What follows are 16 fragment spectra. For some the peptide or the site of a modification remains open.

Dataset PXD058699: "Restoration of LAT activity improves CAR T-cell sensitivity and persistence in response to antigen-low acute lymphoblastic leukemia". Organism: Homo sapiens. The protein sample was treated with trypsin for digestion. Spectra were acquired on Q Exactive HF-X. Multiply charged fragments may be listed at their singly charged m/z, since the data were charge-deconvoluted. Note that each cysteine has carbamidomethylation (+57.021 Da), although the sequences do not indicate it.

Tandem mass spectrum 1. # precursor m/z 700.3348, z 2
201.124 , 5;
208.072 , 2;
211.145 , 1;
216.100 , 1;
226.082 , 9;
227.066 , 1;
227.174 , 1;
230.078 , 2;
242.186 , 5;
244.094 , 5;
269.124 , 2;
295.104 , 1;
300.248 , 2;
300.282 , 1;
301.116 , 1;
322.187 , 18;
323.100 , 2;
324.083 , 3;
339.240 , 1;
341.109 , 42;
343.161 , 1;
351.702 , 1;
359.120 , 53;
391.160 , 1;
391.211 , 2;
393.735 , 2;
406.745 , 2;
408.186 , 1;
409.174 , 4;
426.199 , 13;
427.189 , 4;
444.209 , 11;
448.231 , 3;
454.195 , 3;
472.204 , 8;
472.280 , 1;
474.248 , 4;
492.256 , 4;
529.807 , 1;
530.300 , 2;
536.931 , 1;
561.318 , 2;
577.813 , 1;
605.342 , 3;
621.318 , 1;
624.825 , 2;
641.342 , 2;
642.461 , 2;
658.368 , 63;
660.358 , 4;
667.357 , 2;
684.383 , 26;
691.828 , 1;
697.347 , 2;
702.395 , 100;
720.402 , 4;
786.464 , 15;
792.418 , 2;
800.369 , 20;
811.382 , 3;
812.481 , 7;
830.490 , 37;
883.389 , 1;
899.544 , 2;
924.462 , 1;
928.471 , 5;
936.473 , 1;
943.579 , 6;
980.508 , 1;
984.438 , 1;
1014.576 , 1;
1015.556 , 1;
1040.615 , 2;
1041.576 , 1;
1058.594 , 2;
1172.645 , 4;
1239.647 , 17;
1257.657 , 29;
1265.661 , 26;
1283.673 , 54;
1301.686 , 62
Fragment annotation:
- y_2, 322.19
- y_6, 800.37
- y_7, 928.47
- b_2, 244.09
- b_3, 359.12
- b_4, 472.20
- b_6, 697.35
- y_3-98, 391.21
- y_4-98, 492.26
- y_5-98, 605.34
- y_5-18^2, 343.16
- y_6-98, 702.40
- y_6-98^2, 351.70
- y_7-98, 830.49
- y_8-98, 943.58
- y_9-98, 1058.59
- y_9-98^2, 529.81
- y_10-98, 1172.65
- b_2-18, 226.08
- b_2-17, 227.07
- b_3-18, 341.11
- b_4-18, 454.20
- b_7-18, 792.42
- b_9-98, 980.51
- a_2, 216.10
- a_4, 444.21
- p-17^2, 691.83
- internal PL, 211.15
- internal ND, 230.08
- internal IK, 242.19
- internal IKP, 339.24
Plausible peptides:
#1 ENDIKPLTS(+79.97)FR (confidence 0.80)
#2 ENDIKPLT(+79.97)SFR (confidence 0.15)
Positional isomers that this scan does not fully resolve.
Measured neutral mass: 1398.655 Da

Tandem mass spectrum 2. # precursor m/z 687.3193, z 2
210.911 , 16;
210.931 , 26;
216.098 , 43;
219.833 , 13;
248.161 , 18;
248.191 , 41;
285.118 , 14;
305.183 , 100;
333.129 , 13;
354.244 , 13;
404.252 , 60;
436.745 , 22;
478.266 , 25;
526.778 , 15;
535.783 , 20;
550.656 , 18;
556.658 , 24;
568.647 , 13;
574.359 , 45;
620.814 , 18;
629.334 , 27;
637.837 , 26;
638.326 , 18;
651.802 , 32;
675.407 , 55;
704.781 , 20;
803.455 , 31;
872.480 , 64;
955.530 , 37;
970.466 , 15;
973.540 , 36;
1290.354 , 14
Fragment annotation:
- y_2, 248.16
- y_3, 305.18
- y_4, 404.25
- y_6, 574.36
- y_7, 675.41
- y_9, 970.47
- y_9-98, 872.48
- y_9-98^2, 436.75
- y_10-98, 973.54
- b_3-18, 285.12
- internal TN, 216.10
Plausible peptides:
#1 STNTS(+79.97)QTGLVGTK (confidence 0.99)
Mods: phosphorylation on S5
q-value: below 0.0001
Measured neutral mass: 1372.624 Da
Order not shown by the fragments: S1-T4, S5-Q6, G8-L9, T12-K13

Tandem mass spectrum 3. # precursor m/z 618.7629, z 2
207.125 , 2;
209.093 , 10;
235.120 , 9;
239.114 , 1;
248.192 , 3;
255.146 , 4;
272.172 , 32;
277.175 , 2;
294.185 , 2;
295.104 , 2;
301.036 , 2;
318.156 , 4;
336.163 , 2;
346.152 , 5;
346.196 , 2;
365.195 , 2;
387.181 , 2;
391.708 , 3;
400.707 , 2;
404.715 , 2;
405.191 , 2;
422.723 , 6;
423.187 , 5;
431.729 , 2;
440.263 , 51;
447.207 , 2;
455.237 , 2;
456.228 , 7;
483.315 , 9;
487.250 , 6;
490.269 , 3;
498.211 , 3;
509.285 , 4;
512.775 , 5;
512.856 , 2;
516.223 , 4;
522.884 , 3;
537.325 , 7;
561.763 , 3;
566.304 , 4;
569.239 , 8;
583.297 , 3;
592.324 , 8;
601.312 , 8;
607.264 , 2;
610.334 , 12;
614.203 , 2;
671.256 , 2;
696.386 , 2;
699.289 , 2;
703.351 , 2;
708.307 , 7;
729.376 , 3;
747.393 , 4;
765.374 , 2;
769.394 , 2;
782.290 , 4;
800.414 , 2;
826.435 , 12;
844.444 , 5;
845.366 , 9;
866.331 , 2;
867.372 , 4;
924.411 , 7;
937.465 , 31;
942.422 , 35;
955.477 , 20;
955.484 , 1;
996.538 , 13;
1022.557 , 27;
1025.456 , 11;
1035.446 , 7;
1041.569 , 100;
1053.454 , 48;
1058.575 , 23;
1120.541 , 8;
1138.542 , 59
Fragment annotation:
- y_2, 272.17
- y_4, 440.26
- y_5, 607.26
- y_6, 708.31
- y_7, 845.37
- y_7^2, 423.19
- y_8, 942.42
- b_2, 295.10
- y_2-17, 255.15
- y_5-98, 509.29
- y_6-98, 610.33
- y_7-98, 747.39
- y_8-98, 844.44
- y_8-18, 924.41
- y_8-98^2, 422.72
- y_9-98, 1025.46
- b_3-98, 294.19
- b_6-98, 699.29
- b_8-98, 867.37
- internal PHTS(+79.97)PA, 671.26
Plausible peptides:
#1 IT(+79.97)PHTS(+79.97)PAPR (confidence 0.90)
#2 IT(+79.97)PHT(+79.97)SPAPR (confidence 0.10)
Positional isomers that this scan does not fully resolve.
Mods: phosphorylation on T2 and phosphorylation on S6
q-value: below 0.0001
Measured neutral mass: 1235.511 Da
Order not shown by the fragments: I1-T2, P7-A8, P9-R10

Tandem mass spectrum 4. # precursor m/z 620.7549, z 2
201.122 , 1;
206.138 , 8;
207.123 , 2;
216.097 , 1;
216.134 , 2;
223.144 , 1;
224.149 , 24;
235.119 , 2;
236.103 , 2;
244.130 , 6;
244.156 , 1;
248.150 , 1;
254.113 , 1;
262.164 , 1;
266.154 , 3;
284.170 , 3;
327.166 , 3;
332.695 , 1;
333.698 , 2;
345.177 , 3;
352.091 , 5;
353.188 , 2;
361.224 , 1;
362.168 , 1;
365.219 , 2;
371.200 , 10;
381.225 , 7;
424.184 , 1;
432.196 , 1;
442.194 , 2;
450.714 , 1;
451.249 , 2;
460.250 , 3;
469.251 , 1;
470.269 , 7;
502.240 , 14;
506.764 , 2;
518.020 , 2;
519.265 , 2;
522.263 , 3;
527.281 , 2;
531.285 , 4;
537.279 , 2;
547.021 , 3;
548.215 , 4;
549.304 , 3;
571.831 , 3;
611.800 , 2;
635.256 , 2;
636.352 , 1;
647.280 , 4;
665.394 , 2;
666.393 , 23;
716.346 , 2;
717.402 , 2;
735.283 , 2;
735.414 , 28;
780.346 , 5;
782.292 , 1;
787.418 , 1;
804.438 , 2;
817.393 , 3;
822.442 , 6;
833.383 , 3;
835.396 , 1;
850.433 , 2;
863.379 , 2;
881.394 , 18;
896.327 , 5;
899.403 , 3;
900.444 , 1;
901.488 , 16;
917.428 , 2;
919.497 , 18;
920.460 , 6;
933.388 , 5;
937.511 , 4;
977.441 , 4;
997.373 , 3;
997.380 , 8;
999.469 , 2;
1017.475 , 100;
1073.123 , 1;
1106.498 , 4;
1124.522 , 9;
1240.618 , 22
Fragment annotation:
- y_2, 284.17
- y_3, 381.23
- y_4, 548.22
- y_5, 635.26
- y_6, 782.29
- y_7, 896.33
- y_8, 997.38
- b_3, 244.13
- b_4, 345.18
- y_5-98, 537.28
- y_8-98, 899.40
- y_8-64, 933.39
- b_4-18, 327.17
- b_5-17, 442.19
- a_3, 216.13
Plausible peptides:
#1 SGVTNM(+15.99)SS(+79.97)PHK (confidence 0.85)
#2 SGVTNM(+15.99)S(+79.97)SPHK (confidence 0.05)
Positional isomers that this scan does not fully resolve.
Mods: oxidation on M6 and phosphorylation on S8
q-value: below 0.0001
Measured neutral mass: 1239.495 Da
Order not shown by the fragments: S1-V3, H10-K11

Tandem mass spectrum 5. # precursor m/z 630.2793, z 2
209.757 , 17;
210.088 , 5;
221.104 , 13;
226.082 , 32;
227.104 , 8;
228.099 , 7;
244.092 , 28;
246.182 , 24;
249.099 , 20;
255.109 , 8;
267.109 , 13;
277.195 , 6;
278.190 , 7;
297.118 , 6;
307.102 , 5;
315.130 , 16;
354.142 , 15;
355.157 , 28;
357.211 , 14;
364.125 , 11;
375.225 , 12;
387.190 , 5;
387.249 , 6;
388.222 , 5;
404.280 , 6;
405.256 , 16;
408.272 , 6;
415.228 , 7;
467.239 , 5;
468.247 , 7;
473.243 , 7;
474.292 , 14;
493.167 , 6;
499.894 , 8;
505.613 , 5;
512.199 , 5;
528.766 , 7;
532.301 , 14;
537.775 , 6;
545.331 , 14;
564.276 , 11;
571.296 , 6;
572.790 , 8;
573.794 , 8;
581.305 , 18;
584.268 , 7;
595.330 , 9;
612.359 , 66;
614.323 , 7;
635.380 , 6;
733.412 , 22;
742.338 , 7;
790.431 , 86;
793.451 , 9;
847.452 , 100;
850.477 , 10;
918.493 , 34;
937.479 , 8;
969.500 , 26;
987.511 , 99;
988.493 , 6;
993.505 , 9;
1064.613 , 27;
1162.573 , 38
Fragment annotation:
- y_2, 246.18
- y_3, 375.23
- y_4, 474.29
- y_5, 545.33
- y_7, 733.41
- y_8, 790.43
- y_9, 847.45
- y_10, 918.49
- y_3-18, 357.21
- y_9-18^2, 415.23
- y_11-98, 987.51
- y_12-98^2, 537.78
- b_3-98, 244.09
- b_4-98, 315.13
- internal SAVE, 387.19
Plausible peptides:
#1 SSS(+79.97)AGGTSAVEVK (confidence 0.60)
#2 SS(+79.97)SAGGTSAVEVK (confidence 0.30)
#3 S(+79.97)SSAGGTSAVEVK (confidence 0.05)
Positional isomers that this scan does not fully resolve.
Measured neutral mass: 1258.544 Da

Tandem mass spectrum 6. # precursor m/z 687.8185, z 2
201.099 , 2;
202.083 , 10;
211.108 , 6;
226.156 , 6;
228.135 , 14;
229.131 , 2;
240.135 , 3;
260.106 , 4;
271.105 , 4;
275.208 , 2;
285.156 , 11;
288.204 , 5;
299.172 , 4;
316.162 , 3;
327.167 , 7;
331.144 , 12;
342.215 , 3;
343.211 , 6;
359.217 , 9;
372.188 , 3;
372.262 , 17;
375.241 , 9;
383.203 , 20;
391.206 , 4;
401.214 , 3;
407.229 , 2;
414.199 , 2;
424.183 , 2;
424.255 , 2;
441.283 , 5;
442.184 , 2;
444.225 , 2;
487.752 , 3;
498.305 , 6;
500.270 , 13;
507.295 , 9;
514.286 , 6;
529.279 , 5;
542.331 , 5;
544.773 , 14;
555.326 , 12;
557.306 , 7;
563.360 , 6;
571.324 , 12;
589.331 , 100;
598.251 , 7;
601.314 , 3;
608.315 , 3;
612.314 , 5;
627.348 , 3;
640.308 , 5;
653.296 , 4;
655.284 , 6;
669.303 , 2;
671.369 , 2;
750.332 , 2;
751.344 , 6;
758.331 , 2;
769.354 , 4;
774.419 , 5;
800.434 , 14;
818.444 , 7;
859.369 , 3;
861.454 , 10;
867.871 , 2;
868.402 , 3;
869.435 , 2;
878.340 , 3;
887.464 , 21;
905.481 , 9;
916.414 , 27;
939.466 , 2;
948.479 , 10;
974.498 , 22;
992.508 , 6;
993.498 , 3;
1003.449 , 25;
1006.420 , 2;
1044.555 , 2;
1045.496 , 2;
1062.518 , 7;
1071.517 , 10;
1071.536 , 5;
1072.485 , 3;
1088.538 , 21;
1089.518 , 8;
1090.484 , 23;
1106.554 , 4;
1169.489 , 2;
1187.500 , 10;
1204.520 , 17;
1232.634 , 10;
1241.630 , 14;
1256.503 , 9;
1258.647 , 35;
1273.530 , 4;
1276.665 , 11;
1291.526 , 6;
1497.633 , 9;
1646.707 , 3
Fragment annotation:
- y_2, 275.21
- y_3, 372.26
- y_5, 640.31
- y_6, 769.35
- y_7, 916.41
- y_8, 1003.45
- y_9, 1090.48
- y_10, 1204.52
- b_3, 285.16
- b_4, 372.19
- y_4-98, 441.28
- y_5-98, 542.33
- y_6-98, 671.37
- y_6-18, 751.34
- y_7-98, 818.44
- y_8-98, 905.48
- y_9-98, 992.51
- y_10-98, 1106.55
- y_10-17, 1187.50
Plausible peptides:
#1 GLNSSFETS(+79.97)PKK (confidence 0.98)
Mods: phosphorylation on S9
Measured neutral mass: 1373.622 Da
Order not shown by the fragments: G1-L2, T8-S9

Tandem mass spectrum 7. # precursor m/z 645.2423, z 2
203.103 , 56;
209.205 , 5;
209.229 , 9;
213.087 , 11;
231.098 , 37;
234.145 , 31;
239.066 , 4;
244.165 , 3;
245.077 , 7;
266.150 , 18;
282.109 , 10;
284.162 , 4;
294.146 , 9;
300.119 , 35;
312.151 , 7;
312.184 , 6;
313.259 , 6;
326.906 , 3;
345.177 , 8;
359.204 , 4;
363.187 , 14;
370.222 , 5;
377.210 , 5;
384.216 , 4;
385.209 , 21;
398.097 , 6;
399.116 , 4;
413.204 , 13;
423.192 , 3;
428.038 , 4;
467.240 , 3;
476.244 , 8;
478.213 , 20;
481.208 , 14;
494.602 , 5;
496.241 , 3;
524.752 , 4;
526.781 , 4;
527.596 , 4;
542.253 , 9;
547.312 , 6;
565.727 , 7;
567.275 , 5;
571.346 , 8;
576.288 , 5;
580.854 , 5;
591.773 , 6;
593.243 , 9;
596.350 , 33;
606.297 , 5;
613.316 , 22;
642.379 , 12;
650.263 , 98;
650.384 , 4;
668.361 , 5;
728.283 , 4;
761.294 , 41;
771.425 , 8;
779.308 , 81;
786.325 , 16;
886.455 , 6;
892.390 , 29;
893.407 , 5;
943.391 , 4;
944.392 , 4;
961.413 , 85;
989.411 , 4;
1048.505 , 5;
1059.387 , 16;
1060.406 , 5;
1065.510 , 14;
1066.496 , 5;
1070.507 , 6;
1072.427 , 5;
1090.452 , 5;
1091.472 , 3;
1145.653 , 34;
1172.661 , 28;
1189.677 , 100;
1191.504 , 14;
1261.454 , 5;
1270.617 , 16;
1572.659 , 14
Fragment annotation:
- y_2, 234.15
- y_3, 363.19
- y_4, 478.21
- y_5, 593.24
- y_6, 650.26
- y_7, 779.31
- y_8, 892.39
- y_9, 1059.39
- b_2, 231.10
- b_3, 398.10
- y_3-18, 345.18
- y_7-18, 761.29
- y_9-98, 961.41
- y_9-98^2, 481.21
- y_10-98, 1090.45
- b_2-18, 213.09
- b_3-98, 300.12
- b_4-98, 413.20
- a_2, 203.10
- internal DE, 245.08
Plausible peptides:
#1 TES(+79.97)LEGDDESK (confidence 0.99)
Mods: phosphorylation on S3
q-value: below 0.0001
Measured neutral mass: 1288.470 Da
Order not shown by the fragments: T1-E2, S10-K11

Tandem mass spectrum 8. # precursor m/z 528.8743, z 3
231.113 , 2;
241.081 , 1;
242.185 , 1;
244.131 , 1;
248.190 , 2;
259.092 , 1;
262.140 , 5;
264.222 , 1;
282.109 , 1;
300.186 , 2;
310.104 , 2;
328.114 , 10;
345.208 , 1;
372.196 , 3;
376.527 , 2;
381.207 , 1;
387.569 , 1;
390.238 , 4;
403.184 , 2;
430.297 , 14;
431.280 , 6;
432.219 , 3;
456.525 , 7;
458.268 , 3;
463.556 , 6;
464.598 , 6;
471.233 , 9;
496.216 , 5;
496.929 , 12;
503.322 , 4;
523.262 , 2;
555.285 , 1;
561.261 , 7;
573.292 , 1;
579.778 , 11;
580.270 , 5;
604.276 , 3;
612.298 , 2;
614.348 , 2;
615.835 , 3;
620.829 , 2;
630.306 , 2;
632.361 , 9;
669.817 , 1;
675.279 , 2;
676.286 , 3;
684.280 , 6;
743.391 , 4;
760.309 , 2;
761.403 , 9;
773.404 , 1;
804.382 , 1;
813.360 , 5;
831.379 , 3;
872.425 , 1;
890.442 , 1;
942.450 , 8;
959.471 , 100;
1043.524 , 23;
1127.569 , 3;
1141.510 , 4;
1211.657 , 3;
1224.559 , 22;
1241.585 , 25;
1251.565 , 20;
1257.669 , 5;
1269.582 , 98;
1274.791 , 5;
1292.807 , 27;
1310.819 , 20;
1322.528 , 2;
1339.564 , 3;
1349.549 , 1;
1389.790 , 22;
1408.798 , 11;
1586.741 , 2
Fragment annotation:
- y_3, 432.22
- y_4, 561.26
- y_5, 676.29
- y_6, 804.38
- y_8-98, 1043.52
- y_9-98^2, 579.78
- y_10-98, 1339.56
- b_2-98, 231.11
- p-98^3, 496.22
Plausible peptides:
#1 FT(+79.97)DT(+79.97)RKDEQER (confidence 0.90)
Mods: phosphorylation on T2 and phosphorylation on T4
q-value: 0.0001
Measured neutral mass: 1583.601 Da
Order not shown by the fragments: F1-R5, Q9-R11

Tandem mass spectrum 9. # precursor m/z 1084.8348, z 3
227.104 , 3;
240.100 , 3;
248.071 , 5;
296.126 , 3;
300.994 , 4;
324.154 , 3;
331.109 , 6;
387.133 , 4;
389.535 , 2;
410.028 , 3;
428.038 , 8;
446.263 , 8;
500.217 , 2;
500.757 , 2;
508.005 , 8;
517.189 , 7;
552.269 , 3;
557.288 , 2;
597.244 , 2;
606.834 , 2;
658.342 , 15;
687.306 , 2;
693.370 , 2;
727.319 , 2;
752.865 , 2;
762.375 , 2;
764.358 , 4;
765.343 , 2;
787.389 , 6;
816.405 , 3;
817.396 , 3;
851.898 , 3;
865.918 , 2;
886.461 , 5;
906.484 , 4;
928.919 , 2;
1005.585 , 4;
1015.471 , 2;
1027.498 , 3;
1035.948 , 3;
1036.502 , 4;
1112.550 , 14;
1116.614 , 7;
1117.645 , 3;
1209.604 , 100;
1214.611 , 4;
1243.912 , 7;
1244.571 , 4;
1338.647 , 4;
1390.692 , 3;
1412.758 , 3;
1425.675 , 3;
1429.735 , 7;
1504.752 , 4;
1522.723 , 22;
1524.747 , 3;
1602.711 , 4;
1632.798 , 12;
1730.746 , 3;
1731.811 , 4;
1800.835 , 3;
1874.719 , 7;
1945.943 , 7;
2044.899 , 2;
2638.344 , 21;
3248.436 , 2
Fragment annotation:
- y_4, 446.26
- y_6, 658.34
- y_7, 787.39
- y_8, 886.46
- y_10, 1112.55
- y_11, 1209.60
- y_12, 1338.65
- y_13, 1425.68
- y_14, 1522.72
- y_22^2, 1214.61
- y_24, 2638.34
- b_2, 248.07
- b_13, 1602.71
- y_15-17^2, 817.40
- b_3-98, 331.11
- b_4-98, 517.19
- b_6-98, 727.32
- b_12-98, 1390.69
- b_13-98, 1504.75
- b_13-98^2, 752.87
- b_14-98, 1632.80
- b_17-98, 1945.94
- internal PE, 227.10
- internal EPP, 324.15
- internal PPEVE, 552.27
Plausible peptides:
#1 SCT(+79.97)WPLPRPEIANQPSEPPEVEPDLGEK (confidence 0.85)
#2 S(+79.97)CTWPLPRPEIANQPSEPPEVEPDLGEK (confidence 0.10)
Positional isomers that this scan does not fully resolve.
Mods: phosphorylation on T3
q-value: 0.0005
Measured neutral mass: 3251.483 Da
Order not shown by the fragments: S1-C2, T3-W4, P5-L6, P7-N13, P19-E20, P23-D24, L25-K28

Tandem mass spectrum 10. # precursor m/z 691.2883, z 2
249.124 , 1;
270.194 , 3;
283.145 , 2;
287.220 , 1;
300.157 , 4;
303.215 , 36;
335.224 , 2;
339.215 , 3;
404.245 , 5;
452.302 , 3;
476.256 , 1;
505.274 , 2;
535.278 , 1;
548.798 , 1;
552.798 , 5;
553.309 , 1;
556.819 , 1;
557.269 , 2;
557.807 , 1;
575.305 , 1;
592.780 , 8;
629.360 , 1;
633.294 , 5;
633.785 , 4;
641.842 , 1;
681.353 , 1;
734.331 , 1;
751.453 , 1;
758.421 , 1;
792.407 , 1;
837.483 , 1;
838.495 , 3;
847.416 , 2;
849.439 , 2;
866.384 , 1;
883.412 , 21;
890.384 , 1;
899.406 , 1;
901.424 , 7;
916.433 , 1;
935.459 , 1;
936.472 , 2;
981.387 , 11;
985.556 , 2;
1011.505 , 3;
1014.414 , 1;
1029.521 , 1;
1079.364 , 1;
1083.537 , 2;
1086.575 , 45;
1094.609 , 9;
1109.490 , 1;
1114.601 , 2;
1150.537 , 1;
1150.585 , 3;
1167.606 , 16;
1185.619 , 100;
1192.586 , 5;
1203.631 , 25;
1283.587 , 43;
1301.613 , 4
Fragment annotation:
- y_2, 303.22
- y_4, 505.27
- b_2, 270.19
- b_8, 1079.36
- y_6-98, 734.33
- y_7-98, 847.42
- y_8-98, 1014.41
- b_3-98, 339.22
- b_4-98, 452.30
- b_8-98, 981.39
- b_9-98, 1109.49
Plausible peptides:
#1 RIS(+79.97)ICS(+79.97)SDKR (confidence 0.90)
#2 RIS(+79.97)ICSS(+79.97)DKR (confidence 0.10)
Positional isomers that this scan does not fully resolve.
Mods: phosphorylation on S3 and phosphorylation on S6
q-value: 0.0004
Measured neutral mass: 1380.562 Da
Order not shown by the fragments: R1-I2, S3-S6, S7-D8, K9-R10

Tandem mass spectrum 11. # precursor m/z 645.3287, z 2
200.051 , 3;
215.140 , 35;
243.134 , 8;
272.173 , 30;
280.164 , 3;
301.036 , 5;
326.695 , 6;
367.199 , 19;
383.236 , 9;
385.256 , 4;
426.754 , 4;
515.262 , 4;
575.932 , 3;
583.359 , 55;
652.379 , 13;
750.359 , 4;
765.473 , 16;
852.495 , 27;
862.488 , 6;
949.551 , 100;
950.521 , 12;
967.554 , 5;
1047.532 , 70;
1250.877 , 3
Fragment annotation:
- y_2, 272.17
- y_3, 385.26
- y_5, 583.36
- y_6, 750.36
- y_9, 1047.53
- b_2, 243.13
- y_6-98, 652.38
- y_6-98^2, 326.70
- y_7-98, 765.47
- y_7-98^2, 383.24
- y_8-98, 852.50
- y_8-98^2, 426.75
- y_9-98, 949.55
- y_9-18^2, 515.26
- a_2, 215.14
Plausible peptides:
#1 EIPSLS(+79.97)PTIPR (confidence 0.99)
Mods: phosphorylation on S6
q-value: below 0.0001
Measured neutral mass: 1288.643 Da
Order not shown by the fragments: E1-I2, P3-L5, P7-T8, P10-R11

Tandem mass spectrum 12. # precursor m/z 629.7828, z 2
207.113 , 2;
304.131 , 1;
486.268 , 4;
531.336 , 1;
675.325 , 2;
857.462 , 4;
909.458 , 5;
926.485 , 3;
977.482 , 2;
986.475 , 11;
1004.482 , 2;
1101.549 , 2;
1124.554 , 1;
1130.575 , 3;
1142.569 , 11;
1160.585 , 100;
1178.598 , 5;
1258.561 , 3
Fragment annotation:
- y_4, 486.27
- y_7, 857.46
- y_8-98, 926.49
- b_3-98, 304.13
- b_6-98, 675.33
- b_9-98, 986.48
- a_2, 207.11
- p, 1258.56
Plausible peptides:
#1 SFS(+79.97)SQRPVDR (confidence 0.55)
#2 S(+79.97)FSSQRPVDR (confidence 0.30)
Positional isomers that this scan does not fully resolve.
Measured neutral mass: 1257.551 Da

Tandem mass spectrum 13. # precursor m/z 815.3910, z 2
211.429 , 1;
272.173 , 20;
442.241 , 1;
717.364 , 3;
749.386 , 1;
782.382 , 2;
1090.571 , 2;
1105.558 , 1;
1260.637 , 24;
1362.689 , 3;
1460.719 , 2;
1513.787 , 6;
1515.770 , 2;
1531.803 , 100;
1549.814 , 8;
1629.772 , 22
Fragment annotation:
- y_2, 272.17
- b_4, 442.24
- b_8, 782.38
- y_12-98, 1090.57
- b_14-98, 1260.64
- p, 1629.77
Plausible peptides:
#1 VRGEGPGEAGGPLT(+79.97)PR (confidence 0.60)
Measured neutral mass: 1628.767 Da

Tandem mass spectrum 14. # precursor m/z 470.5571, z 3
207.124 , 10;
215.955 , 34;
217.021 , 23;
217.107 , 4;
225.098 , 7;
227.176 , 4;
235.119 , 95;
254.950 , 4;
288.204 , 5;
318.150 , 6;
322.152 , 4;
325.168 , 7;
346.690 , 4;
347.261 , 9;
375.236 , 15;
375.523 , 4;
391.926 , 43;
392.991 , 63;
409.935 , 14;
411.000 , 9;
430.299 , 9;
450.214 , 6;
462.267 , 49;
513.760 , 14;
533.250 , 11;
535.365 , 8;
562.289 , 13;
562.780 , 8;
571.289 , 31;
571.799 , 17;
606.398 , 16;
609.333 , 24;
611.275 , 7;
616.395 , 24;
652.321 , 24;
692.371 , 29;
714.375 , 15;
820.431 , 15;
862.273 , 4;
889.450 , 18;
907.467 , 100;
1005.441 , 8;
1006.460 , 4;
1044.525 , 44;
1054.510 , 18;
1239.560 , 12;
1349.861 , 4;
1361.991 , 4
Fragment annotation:
- y_2, 288.20
- y_3, 375.24
- y_4, 462.27
- y_5, 609.33
- y_8, 1005.44
- y_10, 1239.56
- y_6-98, 692.37
- y_6-98^2, 346.69
- y_7-98, 820.43
- y_8-98, 907.47
- y_9-98, 1044.53
- y_10-98^2, 571.29
- y_10-18^2, 611.28
- internal PHS, 322.15
- internal PHSQ, 450.21
Plausible peptides:
#1 GIPHSQT(+79.97)FSSIR (confidence 0.98)
Mods: phosphorylation on T7
Measured neutral mass: 1408.649 Da
Order not shown by the fragments: G1-I2, P3-H4, S5-T7, I11-R12

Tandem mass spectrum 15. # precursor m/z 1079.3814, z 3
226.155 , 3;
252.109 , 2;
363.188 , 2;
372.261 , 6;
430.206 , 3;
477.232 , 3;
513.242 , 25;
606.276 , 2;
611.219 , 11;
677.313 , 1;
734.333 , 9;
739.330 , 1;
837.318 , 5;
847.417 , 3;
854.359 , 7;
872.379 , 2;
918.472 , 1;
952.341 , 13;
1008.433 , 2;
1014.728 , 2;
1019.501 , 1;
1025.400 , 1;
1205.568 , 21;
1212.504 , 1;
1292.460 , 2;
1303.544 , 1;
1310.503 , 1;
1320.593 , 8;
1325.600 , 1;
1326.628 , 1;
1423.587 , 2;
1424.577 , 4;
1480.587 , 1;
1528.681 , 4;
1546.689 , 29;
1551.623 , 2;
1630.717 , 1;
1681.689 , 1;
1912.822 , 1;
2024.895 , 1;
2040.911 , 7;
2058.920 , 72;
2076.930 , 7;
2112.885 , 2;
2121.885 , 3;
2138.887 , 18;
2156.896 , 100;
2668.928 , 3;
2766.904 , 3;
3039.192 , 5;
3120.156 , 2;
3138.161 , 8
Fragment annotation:
- y_3, 372.26
- b_2, 252.11
- b_16^2, 952.34
- b_24-98, 2766.90
Plausible peptides:
#1 HNQGDS(+79.97)DDDVEETHPM(+15.99)DGNDS(+79.97)DYDPKK (confidence 0.30)
#2 HNQGDS(+79.97)DDDVEET(+79.97)HPM(+15.99)DGNDSDYDPKK (confidence 0.10)
#3 HNQGDSDDDVEET(+79.97)HPM(+15.99)DGNDS(+79.97)DYDPKK (confidence 0.10)
Positional isomers that this scan does not fully resolve.
Measured neutral mass: 3235.122 Da

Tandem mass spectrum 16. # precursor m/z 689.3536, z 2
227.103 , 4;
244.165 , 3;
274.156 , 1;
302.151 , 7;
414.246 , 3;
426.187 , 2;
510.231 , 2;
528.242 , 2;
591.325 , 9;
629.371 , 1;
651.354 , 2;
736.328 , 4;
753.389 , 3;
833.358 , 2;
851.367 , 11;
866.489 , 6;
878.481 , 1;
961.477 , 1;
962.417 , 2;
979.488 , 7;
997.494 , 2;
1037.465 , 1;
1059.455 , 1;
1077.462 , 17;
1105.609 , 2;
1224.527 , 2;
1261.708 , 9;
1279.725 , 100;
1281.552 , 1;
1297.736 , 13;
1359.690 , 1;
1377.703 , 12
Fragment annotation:
- y_5, 629.37
- b_4, 414.25
- y_8-98, 866.49
- b_7-98, 651.35
- b_9-98, 878.48
- b_11-98, 1105.61
- p, 1377.70
Plausible peptides:
#1 SAVRPAS(+79.97)LNLNR (confidence 0.90)
Mods: phosphorylation on S7
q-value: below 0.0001
Measured neutral mass: 1376.693 Da
Order not shown by the fragments: S1-R4, P5-S7, L8-R12